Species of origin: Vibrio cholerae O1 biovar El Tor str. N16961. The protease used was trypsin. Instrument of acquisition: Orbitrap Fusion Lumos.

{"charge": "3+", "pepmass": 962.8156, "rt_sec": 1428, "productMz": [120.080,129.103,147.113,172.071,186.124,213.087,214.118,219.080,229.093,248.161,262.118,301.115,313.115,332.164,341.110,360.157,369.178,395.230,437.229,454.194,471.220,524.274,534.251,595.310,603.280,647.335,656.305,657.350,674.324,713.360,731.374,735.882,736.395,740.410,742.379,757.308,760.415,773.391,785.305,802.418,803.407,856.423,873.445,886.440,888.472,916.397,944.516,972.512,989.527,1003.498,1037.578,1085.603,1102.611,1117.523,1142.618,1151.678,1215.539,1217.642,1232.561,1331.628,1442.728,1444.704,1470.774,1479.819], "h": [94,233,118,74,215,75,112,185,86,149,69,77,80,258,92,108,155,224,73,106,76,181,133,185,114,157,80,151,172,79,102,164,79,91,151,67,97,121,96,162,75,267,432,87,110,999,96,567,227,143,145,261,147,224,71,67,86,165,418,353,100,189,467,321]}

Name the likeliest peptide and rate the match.
KAPDFTAAAVLGNGEIVDNFNFAEFTK, 99%

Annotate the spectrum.
y1 = 147.113, y2 = 248.161, y3 = 395.230, y4 = 524.274, y5 = 595.310, y6 = 742.379, y7 = 856.423, y8 = 1003.498, y9 = 1117.523, y10 = 1232.561, y11 = 1331.628, y12 = 1444.704, b7 = 731.374, b8 = 802.418, b9 = 873.445, b9^2+ = 437.229, b10 = 972.512, b11 = 1085.603, b12 = 1142.618, b14^2+ = 657.350, b15 = 1442.728, y1-H2O = 129.103, y10-NH3 = 1215.539, b7-H2O = 713.360, a10 = 944.516, internal GN = 172.071, internal PD = 213.087, internal AAA = 214.118, internal GNG = 229.093, internal NF = 262.118, internal NGE = 301.115, internal PDF = 360.157, internal PDFTAA = 603.280, immonium F = 120.080

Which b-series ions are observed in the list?
b7, b8, b9, b10, b11, b12, b14 and b15.